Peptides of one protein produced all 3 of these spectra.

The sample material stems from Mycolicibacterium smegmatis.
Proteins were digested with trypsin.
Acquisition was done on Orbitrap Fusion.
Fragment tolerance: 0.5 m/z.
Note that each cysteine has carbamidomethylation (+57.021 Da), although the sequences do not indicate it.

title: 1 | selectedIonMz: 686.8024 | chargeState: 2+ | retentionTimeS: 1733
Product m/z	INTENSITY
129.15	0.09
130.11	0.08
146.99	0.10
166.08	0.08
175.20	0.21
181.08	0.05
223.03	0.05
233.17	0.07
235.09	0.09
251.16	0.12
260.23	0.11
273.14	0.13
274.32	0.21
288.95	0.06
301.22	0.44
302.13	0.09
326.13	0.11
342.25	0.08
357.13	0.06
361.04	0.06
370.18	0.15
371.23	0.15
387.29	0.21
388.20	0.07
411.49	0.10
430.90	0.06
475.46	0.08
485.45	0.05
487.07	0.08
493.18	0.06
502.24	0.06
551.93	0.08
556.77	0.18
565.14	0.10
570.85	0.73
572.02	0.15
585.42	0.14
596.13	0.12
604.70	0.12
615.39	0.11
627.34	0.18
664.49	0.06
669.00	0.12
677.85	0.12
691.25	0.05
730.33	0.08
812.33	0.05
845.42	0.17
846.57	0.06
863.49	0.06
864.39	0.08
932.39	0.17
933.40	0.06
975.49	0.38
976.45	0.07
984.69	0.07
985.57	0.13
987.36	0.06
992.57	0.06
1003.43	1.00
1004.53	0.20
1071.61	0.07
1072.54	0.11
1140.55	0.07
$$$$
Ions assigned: y2+ +LT 233.17; b3+ +RDD 387.29; b5+ +LD 615.39; b6+ +D 730.33; b7+ +D 845.42; b8+ +S 932.39; b9+ +A 1003.43; b9++ 502.24; b10+ +H 1140.55; b10++ 570.85; b11++ +L 627.34; a1+ 129.15; a9+ 975.49; b3-NH3+ or y3+ 370.18; precursor-H2O++ 677.85; b3+ isotope 388.20; b7+ isotope 846.57; b8+ isotope 933.40; b9+ isotope 1004.53
Best candidate: RDDLDDDSAHLT (confidence 0.99)

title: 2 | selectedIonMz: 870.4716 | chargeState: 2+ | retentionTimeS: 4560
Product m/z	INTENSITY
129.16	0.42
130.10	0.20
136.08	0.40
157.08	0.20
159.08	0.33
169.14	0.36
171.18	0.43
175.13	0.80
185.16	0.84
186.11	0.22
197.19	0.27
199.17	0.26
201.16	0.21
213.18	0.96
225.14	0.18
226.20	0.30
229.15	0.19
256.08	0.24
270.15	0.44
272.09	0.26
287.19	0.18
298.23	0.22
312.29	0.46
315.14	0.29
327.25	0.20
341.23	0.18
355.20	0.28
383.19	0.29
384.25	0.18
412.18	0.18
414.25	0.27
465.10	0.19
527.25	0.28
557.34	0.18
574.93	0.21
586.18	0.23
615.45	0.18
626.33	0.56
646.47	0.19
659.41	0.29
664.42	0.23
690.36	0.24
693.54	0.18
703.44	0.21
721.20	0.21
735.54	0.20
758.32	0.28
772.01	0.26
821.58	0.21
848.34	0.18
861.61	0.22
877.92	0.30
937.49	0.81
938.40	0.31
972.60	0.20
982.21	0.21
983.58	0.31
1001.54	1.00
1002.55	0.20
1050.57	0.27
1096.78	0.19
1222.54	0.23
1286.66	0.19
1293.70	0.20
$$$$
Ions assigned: y1+ +R 175.13; y6+ 690.36; y9+ +PVD 1001.54; y11++ +DI 615.45; y12+ +G 1286.66; b2+ +LV 213.18; b3+ +V 312.29; b4+ +A 383.19; b7+ +AGD 626.33; b11+ 1050.57; y1-H2O+ 157.08; y2-H2O+ 270.15; y3-H2O+ 327.25; a2+ 185.16; a4+ 355.20; precursor-H2O++ 861.61; y9+ isotope 1002.55
Best candidate: LVVAAGDIPVDTPM[Oxidation]GLR (confidence 0.99)

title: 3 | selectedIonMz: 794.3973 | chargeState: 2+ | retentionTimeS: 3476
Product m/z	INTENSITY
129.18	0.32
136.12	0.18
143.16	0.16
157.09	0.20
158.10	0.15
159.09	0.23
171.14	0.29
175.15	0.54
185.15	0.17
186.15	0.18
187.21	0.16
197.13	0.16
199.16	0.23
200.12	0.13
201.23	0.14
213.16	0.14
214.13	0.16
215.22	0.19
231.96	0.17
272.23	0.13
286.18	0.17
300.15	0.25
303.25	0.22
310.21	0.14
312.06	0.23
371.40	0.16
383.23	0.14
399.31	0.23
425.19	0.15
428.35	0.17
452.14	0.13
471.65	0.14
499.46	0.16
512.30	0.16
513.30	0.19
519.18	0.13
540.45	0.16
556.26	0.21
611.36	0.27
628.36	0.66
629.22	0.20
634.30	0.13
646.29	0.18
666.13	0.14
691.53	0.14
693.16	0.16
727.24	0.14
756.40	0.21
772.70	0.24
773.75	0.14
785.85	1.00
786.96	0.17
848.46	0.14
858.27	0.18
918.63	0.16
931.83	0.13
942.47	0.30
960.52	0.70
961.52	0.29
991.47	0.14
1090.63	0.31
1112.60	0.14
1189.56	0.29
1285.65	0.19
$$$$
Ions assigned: y1+ +R 175.15; y3+ +AG 303.25; y6+ +LTE 646.29; y10+ 960.52; b2+ +RG 214.13; b4+ +WL 513.30; b5+ +D 628.36; b7+ +GA 756.40; b9+ +GE 942.47; b12+ +LTE 1285.65; y1-H2O+ 157.09; y3-NH3+ 286.18; b2-NH3+ 197.13; b3-NH3+ 383.23; b5-NH3+ 611.36; a1+ 129.18; a2+ 186.15; precursor-H2O++ 785.85; imm W 159.09; b5+ isotope 629.22; y10+ isotope 961.52
Best candidate: RGWLDGAGELTEAGR (confidence 0.99)

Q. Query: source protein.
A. SalK (MSMEG_3253, A0QXC6).

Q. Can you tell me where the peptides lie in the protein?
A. RGWLDGAGELTEAGR (214-228), LVVAAGDIPVDTPMGLR (267-283), RDDLDDDSAHLT (284-295).

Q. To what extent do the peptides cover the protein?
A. 44 of its 295 residues (15%).